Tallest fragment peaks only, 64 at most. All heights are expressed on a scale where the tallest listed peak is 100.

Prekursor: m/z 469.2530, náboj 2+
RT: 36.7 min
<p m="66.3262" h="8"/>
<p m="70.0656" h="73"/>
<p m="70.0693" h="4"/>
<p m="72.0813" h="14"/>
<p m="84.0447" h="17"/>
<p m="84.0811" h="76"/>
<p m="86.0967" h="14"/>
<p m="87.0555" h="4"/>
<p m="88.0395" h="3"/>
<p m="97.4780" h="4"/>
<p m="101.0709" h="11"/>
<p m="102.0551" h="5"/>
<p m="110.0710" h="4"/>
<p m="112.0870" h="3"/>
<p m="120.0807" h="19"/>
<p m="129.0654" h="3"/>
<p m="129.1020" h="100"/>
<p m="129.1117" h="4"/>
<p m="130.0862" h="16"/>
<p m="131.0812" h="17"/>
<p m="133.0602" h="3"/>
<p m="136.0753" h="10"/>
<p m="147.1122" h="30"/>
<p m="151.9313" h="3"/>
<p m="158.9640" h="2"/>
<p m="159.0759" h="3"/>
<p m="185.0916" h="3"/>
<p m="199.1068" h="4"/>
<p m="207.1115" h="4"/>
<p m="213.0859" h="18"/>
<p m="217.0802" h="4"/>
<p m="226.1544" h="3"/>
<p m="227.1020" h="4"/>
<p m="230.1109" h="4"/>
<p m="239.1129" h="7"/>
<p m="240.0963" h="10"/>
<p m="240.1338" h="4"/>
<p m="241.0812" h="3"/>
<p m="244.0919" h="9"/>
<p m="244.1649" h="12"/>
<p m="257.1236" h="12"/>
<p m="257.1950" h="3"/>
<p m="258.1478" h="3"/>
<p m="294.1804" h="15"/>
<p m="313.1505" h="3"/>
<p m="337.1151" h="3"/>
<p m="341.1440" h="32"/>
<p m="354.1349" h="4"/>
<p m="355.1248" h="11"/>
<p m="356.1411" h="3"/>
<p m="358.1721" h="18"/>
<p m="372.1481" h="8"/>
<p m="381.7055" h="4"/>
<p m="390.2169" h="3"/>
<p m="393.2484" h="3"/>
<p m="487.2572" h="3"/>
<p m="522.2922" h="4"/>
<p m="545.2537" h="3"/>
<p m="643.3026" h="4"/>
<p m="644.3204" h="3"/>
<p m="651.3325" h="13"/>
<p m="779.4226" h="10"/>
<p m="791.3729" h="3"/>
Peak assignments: Imm-V at 72.0813, Imm-E-18 at 84.0447, Imm-K-17 at 84.0811, Imm-E at 102.0551, Imm-F at 120.0807, y1-18 at 129.1020, y1-17 at 130.0862, a2 at 131.0812, y1 at 147.1122, b2 at 159.0759, y2 at 294.1804, y6-17^2+ at 381.7055, y6^2+ at 390.2169, y3 at 393.2484, y4 at 522.2922, b5 at 545.2537, b6 at 644.3204, y5 at 651.3325, y6 at 779.4226
Ranked matches:
- SAKEEVFK (prob. 99%)
Mods: none | Elemental formula: C42H68N10O14 | Monoisotopic mass: 936.4916 Da | From protein: Nucleolar complex protein 2 (NOC2, P39744) | Organism: Saccharomyces cerevisiae

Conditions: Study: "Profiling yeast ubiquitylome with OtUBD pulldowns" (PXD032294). The sample was sourced from Saccharomyces cerevisiae. The sample: material: whole cell lysate, affinity pulldown eluate; medium: YPD; time: mid-exponential phase. Protein digestion was performed with trypsin. Which instrument? Q Exactive.